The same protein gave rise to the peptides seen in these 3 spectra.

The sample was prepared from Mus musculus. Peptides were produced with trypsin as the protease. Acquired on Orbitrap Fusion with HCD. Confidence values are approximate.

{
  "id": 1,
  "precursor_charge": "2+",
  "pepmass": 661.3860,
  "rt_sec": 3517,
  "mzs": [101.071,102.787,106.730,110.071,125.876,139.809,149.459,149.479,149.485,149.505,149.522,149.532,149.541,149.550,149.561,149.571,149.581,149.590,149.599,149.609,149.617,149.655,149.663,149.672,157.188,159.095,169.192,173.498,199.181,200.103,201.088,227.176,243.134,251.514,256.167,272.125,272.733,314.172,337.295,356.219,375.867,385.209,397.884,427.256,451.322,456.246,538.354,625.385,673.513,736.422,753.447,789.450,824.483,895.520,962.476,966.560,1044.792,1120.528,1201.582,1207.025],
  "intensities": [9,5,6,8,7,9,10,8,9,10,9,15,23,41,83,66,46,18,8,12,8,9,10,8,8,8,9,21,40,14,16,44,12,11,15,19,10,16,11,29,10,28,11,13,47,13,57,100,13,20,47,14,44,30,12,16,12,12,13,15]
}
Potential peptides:
1. LLEAAAQSSK[+304.2071], secure
Assigned peaks:
  451.32 y1+
  538.35 y2+
  625.39 y3+
  753.45 y4+
  824.48 y5+
  895.52 y6+
  966.56 y7+
  227.18 b2+
  356.22 b3+
  427.26 b4+
  736.42 y4-NH3+
  199.18 a2+
  272.13 internal-EAA
  314.17 internal-LEA
  385.21 internal-LEAA
  101.07 imm Q

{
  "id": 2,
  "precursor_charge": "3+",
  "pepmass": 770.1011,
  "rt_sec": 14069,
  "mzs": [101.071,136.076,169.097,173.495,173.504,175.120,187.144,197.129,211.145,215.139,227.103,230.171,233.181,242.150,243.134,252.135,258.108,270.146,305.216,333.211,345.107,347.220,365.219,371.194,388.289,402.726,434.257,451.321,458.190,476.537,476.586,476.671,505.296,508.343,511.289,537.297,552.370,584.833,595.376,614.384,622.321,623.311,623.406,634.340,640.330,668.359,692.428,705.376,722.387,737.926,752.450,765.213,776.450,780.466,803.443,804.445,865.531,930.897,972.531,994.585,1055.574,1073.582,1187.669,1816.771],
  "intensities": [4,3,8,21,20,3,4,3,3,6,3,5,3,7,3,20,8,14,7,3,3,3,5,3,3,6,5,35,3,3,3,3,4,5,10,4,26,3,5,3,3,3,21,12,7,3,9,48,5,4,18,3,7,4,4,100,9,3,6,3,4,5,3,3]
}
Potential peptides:
1. [+304.2071]-EAQ[+0.9840]AVPATLQELEATK[+304.2071], secure
Assigned peaks:
  451.32 y1+
  552.37 y2+
  623.41 y3+
  752.45 y4+
  865.53 y5+
  994.59 y6+
  434.26 b1+
  505.30 b2+
  634.34 b3+
  705.38 b4+
  804.45 b5+
  972.53 b7+
  1073.58 b8+
  1055.57 b8-H2O+
  776.45 a5+
  169.10 internal-PA
  187.14 internal-TL-CO
  197.13 internal-VP
  215.14 internal-TL
  242.15 internal-LQ
  243.13 internal-EL
  252.14 internal-PAT-H2O
  258.11 internal-QE
  270.15 internal-PAT
  371.19 internal-LQE
  511.29 internal-PATLQ
  640.33 internal-PATLQE
  101.07 imm Q
  305.22 intact tag

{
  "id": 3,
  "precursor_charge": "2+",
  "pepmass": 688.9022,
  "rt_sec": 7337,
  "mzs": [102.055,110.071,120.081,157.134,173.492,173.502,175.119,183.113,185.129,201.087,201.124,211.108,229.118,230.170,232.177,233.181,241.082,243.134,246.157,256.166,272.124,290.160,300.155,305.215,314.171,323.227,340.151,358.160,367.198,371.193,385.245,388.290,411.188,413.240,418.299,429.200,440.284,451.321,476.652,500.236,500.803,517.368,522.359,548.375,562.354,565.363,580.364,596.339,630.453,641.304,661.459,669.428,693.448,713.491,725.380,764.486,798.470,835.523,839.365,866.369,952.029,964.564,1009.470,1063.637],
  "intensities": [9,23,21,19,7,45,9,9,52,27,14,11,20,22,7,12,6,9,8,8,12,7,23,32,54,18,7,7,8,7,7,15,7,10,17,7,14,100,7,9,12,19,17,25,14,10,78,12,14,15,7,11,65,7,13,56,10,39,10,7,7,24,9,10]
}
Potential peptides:
1. LAEVEAALEK[+304.2071], secure
Assigned peaks:
  451.32 y1+
  580.36 y2+
  693.45 y3+
  764.49 y4+
  835.52 y5+
  964.56 y6+
  1063.64 y7+
  185.13 b2+
  314.17 b3+
  413.24 b4+
  562.35 y2-H2O+
  157.13 a2+
  385.25 a4+
  201.09 internal-AE
  201.12 internal-EV-CO
  211.11 internal-EV-H2O
  229.12 internal-EV
  243.13 internal-LE
  256.17 internal-AAL
  272.12 internal-EAA
  300.16 internal-AEV
  340.15 internal-EVE-H2O
  358.16 internal-EVE
  371.19 internal-VEAA
  429.20 internal-AEVE
  102.06 imm E
  305.22 intact tag

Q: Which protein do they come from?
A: Plectin (Plec, Q9QXS1).